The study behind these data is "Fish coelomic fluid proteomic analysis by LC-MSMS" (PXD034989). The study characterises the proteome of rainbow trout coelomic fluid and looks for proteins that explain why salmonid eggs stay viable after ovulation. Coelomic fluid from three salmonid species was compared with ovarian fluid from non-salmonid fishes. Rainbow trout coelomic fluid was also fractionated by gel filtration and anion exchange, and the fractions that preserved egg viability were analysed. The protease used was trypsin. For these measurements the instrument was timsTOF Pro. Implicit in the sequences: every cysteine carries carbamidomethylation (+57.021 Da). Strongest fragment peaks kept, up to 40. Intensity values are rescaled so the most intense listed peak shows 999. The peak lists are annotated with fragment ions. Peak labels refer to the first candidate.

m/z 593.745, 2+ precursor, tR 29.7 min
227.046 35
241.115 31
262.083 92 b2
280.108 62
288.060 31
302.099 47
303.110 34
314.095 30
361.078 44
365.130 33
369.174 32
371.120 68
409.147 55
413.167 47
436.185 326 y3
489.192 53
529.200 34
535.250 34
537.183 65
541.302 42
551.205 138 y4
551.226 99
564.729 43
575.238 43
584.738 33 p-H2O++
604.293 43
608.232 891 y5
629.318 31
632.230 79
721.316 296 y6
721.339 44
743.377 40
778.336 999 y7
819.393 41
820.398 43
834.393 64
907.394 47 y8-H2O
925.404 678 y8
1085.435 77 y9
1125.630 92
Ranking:
1) TCFGIGDCEK	0.99
Modified residues: only the fixed ones
Calculated monoisotopic mass: 1185.4794 Da
Explained intensity: 71%
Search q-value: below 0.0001
Source protein: Properdin (LOC116055155, A0A8C9YNH6)
Position in protein: 93-102
Precursor neutral mass: 1185.475 Da
Order taken from the database: C8-K10